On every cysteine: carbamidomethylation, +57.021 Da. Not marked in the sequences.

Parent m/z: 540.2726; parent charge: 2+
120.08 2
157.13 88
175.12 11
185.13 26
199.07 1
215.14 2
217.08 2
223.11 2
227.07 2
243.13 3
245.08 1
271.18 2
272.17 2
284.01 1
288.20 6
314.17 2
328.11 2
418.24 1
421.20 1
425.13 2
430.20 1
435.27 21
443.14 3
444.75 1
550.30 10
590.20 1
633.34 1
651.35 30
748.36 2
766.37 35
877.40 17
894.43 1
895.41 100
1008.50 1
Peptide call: AIEN[Deamidated]TDFLR
Assignment confidence: 99%
Mods: deamidation on N4 | Elemental formula: C47H74N12O17 | Monoisotopic mass: 1078.5295 Da | Mass error: +1.1 ppm | Matched intensity: 96% | Bonds covered: 8 of 8 | From protein: Calpain-13 (CAPN13, Q6MZZ7) | Organism: Homo sapiens | Neutral mass: 1078.531 Da
Interpreted peaks:
175.12  y1
288.20  y2
435.27  y3
550.30  y4
651.35  y5
766.37  y6
895.41  y7
1008.50  y8
185.13  b2
314.17  b3
271.18  y2-NH3
418.24  y3-NH3
633.34  y5-H2O
748.36  y6-H2O
877.40  y7-H2O
157.13  a2
199.07  internal N[Deamidated]T-H2O
215.14  internal IE-CO
217.08  internal N[Deamidated]T
227.07  internal EN[Deamidated]-H2O
243.13  internal IE
245.08  internal EN[Deamidated]
120.08  imm. F

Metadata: Source species: Homo sapiens. Protein cleavage by trypsin. Fragmentation = HCD.